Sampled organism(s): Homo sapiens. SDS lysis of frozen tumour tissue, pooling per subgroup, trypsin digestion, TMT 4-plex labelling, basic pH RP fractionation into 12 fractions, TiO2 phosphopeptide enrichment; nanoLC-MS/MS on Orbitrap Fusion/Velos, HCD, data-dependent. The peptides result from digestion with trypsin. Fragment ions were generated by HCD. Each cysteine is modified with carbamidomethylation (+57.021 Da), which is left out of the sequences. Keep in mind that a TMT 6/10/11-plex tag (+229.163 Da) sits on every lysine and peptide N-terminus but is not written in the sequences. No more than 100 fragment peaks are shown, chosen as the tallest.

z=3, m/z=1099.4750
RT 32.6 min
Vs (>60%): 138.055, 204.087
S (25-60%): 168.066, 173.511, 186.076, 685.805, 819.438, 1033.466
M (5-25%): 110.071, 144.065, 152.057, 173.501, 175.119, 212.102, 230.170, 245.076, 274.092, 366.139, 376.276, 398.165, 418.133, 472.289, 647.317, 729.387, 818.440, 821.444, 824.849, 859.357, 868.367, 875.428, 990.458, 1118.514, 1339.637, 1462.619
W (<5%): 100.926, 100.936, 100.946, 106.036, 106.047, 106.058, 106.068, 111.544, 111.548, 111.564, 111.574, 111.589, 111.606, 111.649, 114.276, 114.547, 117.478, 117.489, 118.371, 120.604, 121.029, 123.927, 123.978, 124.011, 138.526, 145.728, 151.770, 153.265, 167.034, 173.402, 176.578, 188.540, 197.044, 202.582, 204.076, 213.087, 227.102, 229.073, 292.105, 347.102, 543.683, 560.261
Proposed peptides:
1. SQSDLDDQHDYDSVASDEDTDQEPLRS (90%)
Error: -1.3 ppm
Explained intensity: 22%
Cleavages seen: 10 of 26
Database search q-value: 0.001
Observed mass: 3295.403 Da
Order not shown by the fragments: S1-D4, L5-D6, H9-D10, Y11-D12, A15-D21, Q22-E23, P24-S27
Ions assigned: 110.071 (H immonium) | 230.170 (intact tag) | 472.289 (y(4)) | 647.317 (b(4)) | 685.805 (b(10)++) | 729.387 (y(6)) | 824.849 (b(12)++) | 859.357 (b(13)-H2O++) | 868.367 (b(13)++) | 875.428 (b(6)) | 990.458 (b(7)) | 1118.514 (b(8)) | 1462.619 (y(13))